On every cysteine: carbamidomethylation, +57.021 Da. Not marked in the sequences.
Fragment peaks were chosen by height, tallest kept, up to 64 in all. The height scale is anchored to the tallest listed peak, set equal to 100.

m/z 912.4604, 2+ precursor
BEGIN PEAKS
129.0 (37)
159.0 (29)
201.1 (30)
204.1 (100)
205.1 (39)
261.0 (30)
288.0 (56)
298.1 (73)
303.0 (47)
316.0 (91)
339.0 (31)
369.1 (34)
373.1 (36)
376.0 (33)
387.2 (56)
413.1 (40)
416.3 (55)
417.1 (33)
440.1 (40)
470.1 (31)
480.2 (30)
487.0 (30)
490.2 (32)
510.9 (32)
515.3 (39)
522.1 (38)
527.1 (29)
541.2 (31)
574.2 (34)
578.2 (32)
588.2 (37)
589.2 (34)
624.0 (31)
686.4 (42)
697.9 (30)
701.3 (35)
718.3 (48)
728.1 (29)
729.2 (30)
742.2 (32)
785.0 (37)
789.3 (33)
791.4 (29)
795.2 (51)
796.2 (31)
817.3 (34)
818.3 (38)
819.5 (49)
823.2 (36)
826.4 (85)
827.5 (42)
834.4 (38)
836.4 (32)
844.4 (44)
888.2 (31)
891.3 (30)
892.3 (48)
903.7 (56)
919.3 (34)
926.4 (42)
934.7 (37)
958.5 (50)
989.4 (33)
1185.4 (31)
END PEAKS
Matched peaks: y2 (204.1); b3 (316.0); b3-H2O (298.1); b4 (387.2); a3 (288.0); precursor-H2O^2+ (903.7); y4 (416.3); y3 (303.0); y5 (515.3); b4-H2O (369.1); b2 (201.1); y7 (791.4)
Best match: VTDASTMEVVEM(+15.99)VLVGK, probability 0.98
Modifications: oxidation on M12
Formula: C77H134N18O28S2
Calculated monoisotopic mass: 1822.9056 Da
Precursor mass error: +0.3 ppm
Matched intensity: 26%
Bond coverage: 8 of 16
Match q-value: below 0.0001
From protein: Acetylglutamate kinase (argB, Q116Q9)
Position in protein: 95-111
Measured neutral mass: 1822.906 Da
Stretches of unproven order: V1-T2, S5-V10, E11-M12, G16-K17

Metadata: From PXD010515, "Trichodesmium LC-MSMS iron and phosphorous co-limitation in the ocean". The sample was sourced from Trichodesmium erythraeum IMS101. Sample details: strain: IMS101. Proteins were cut into peptides with trypsin. For these measurements the instrument was Orbitrap Fusion. Fragment m/z values are accurate only to about 0.5.